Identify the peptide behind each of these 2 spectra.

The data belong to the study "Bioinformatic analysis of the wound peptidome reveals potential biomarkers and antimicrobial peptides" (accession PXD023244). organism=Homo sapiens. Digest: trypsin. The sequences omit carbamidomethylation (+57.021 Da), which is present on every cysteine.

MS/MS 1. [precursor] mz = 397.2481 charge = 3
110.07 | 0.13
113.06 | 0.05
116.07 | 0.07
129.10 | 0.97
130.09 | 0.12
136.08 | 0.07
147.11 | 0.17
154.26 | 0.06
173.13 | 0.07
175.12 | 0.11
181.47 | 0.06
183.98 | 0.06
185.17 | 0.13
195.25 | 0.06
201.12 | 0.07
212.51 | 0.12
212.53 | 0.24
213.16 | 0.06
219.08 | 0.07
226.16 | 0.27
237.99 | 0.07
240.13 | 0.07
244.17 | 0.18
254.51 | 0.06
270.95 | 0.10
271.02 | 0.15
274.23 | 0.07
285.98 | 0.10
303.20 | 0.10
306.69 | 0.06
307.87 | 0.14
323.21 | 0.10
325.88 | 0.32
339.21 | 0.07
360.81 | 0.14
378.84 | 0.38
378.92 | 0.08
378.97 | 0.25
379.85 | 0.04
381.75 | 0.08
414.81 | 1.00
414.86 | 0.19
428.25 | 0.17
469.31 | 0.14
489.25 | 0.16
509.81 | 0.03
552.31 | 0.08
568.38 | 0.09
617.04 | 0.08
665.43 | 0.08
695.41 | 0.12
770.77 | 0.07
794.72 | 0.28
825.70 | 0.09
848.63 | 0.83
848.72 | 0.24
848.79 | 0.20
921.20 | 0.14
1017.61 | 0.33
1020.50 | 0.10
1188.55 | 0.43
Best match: KVEAPPPKVPK
Chance of being right: 90%
Mass error: -0.5 ppm
Matched intensity: 21%
Bonds covered: 5 of 10
Organism: Homo sapiens
Residues whose order the peaks leave open: K1-A4, P7-V9
Annotation:
110.07 | 0.13 (none)
113.06 | 0.05 (none)
116.07 | 0.07 (none)
129.10 | 0.97 (y(1)-H2O)
130.09 | 0.12 (y(1)-NH3)
136.08 | 0.07 (none)
147.11 | 0.17 (y(1))
154.26 | 0.06 (none)
173.13 | 0.07 (none)
175.12 | 0.11 (none)
181.47 | 0.06 (none)
183.98 | 0.06 (none)
185.17 | 0.13 (none)
195.25 | 0.06 (none)
201.12 | 0.07 (none)
212.51 | 0.12 (none)
212.53 | 0.24 (none)
213.16 | 0.06 (none)
219.08 | 0.07 (none)
226.16 | 0.27 (y(2)-H2O)
237.99 | 0.07 (none)
240.13 | 0.07 (none)
244.17 | 0.18 (y(2))
254.51 | 0.06 (none)
270.95 | 0.10 (none)
271.02 | 0.15 (none)
274.23 | 0.07 (none)
285.98 | 0.10 (none)
303.20 | 0.10 (none)
306.69 | 0.06 (none)
307.87 | 0.14 (none)
323.21 | 0.10 (none)
325.88 | 0.32 (none)
339.21 | 0.07 (b(3)-H2O)
360.81 | 0.14 (none)
378.84 | 0.38 (none)
378.92 | 0.08 (none)
378.97 | 0.25 (none)
379.85 | 0.04 (none)
381.75 | 0.08 (y(7)++)
414.81 | 1.00 (none)
414.86 | 0.19 (none)
428.25 | 0.17 (b(4))
469.31 | 0.14 (none)
489.25 | 0.16 (none)
509.81 | 0.03 (none)
552.31 | 0.08 (none)
568.38 | 0.09 (y(5))
617.04 | 0.08 (none)
665.43 | 0.08 (y(6))
695.41 | 0.12 (none)
770.77 | 0.07 (none)
794.72 | 0.28 (none)
825.70 | 0.09 (none)
848.63 | 0.83 (none)
848.72 | 0.24 (none)
848.79 | 0.20 (none)
921.20 | 0.14 (none)
1017.61 | 0.33 (none)
1020.50 | 0.10 (none)
1188.55 | 0.43 (none)

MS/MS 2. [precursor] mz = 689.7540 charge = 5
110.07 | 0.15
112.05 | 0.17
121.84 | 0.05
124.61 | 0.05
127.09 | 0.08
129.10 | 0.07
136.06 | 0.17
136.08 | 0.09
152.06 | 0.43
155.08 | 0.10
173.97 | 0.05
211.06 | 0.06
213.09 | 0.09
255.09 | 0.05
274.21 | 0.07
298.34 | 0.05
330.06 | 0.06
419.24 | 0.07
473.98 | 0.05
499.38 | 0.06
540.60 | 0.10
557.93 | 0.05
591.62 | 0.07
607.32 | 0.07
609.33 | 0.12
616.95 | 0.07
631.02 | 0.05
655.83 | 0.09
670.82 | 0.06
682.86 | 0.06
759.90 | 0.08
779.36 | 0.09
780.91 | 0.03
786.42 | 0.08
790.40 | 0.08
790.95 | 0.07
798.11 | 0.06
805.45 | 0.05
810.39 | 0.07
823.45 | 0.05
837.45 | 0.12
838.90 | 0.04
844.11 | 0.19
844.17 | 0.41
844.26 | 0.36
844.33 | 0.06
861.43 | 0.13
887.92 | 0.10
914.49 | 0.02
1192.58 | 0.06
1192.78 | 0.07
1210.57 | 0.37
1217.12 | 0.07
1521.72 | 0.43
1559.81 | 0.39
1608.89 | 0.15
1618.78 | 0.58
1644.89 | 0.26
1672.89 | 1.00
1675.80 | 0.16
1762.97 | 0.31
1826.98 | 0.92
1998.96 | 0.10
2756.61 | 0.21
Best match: M[Oxidation]NFRPGVLSSRQLGLPGPPDVPDHAAYHPFR
Chance of being right: 85%
Mass error: +0.8 ppm
Matched intensity: 55%
Bonds covered: 9 of 30
Organism: Homo sapiens
Residues whose order the peaks leave open: M1-G14, P19-V21, P22-H24, A26-H28, P29-R31
Annotation:
110.07 | 0.15 (immonium H)
112.05 | 0.17 (none)
121.84 | 0.05 (none)
124.61 | 0.05 (none)
127.09 | 0.08 (PG-CO internal)
129.10 | 0.07 (none)
136.06 | 0.17 (none)
136.08 | 0.09 (immonium Y)
152.06 | 0.43 (none)
155.08 | 0.10 (PG internal)
173.97 | 0.05 (none)
211.06 | 0.06 (none)
213.09 | 0.09 (PD internal)
255.09 | 0.05 (none)
274.21 | 0.07 (none)
298.34 | 0.05 (none)
330.06 | 0.06 (none)
419.24 | 0.07 (y(3))
473.98 | 0.05 (none)
499.38 | 0.06 (none)
540.60 | 0.10 (none)
557.93 | 0.05 (none)
591.62 | 0.07 (y(16)+++)
607.32 | 0.07 (none)
609.33 | 0.12 (none)
616.95 | 0.07 (none)
631.02 | 0.05 (none)
655.83 | 0.09 (none)
670.82 | 0.06 (none)
682.86 | 0.06 (none)
759.90 | 0.08 (none)
779.36 | 0.09 (none)
780.91 | 0.03 (none)
786.42 | 0.08 (none)
790.40 | 0.08 (y(6))
790.95 | 0.07 (none)
798.11 | 0.06 (none)
805.45 | 0.05 (none)
810.39 | 0.07 (none)
823.45 | 0.05 (none)
837.45 | 0.12 (none)
838.90 | 0.04 (none)
844.11 | 0.19 (none)
844.17 | 0.41 (none)
844.26 | 0.36 (none)
844.33 | 0.06 (none)
861.43 | 0.13 (y(7))
887.92 | 0.10 (none)
914.49 | 0.02 (none)
1192.58 | 0.06 (none)
1192.78 | 0.07 (none)
1210.57 | 0.37 (y(10))
1217.12 | 0.07 (none)
1521.72 | 0.43 (y(13))
1559.81 | 0.39 (b(14))
1608.89 | 0.15 (b(15)-CH4SO)
1618.78 | 0.58 (y(14))
1644.89 | 0.26 (a(15))
1672.89 | 1.00 (b(15))
1675.80 | 0.16 (y(15))
1762.97 | 0.31 (b(17)-CH4SO)
1826.98 | 0.92 (b(17))
1998.96 | 0.10 (none)
2756.61 | 0.21 (none)